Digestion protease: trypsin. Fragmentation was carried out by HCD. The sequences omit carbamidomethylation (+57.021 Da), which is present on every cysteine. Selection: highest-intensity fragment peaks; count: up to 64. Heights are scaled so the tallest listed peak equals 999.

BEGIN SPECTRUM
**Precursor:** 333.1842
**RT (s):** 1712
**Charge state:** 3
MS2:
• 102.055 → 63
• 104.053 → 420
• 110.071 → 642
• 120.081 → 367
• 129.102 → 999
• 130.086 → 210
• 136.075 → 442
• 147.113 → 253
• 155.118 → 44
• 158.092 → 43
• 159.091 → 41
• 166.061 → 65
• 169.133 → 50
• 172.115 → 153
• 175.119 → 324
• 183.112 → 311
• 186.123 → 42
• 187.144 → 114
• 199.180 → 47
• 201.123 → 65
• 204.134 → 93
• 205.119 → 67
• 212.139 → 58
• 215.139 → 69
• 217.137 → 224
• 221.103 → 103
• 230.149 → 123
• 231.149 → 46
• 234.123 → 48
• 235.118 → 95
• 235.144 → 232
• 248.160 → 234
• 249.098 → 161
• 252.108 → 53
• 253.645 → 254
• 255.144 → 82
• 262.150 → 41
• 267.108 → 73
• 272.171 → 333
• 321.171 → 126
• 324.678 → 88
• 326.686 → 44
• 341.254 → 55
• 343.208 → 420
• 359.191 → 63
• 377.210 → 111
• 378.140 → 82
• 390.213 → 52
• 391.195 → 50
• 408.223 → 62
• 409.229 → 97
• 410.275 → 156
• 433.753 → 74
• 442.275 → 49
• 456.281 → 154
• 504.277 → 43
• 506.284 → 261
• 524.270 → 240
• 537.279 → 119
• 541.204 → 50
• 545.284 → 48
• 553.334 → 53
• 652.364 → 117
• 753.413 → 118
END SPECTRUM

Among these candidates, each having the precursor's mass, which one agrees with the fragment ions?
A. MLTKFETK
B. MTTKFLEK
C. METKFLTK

MLTKFETK, candidate A. How many b and y ions does each candidate match? 7 for A, 2 for B and 3 for C.

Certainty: 0.99
Ion assignments:
102.055,E immonium
104.053,M immonium
120.081,F immonium
129.102,y1-H2O
130.086,y1-NH3
147.113,y1
217.137,a2
230.149,y2-H2O
248.160,y2
326.686,y5^2
359.191,y3-H2O
433.753,y7^2
524.270,y4
652.364,y5
753.413,y6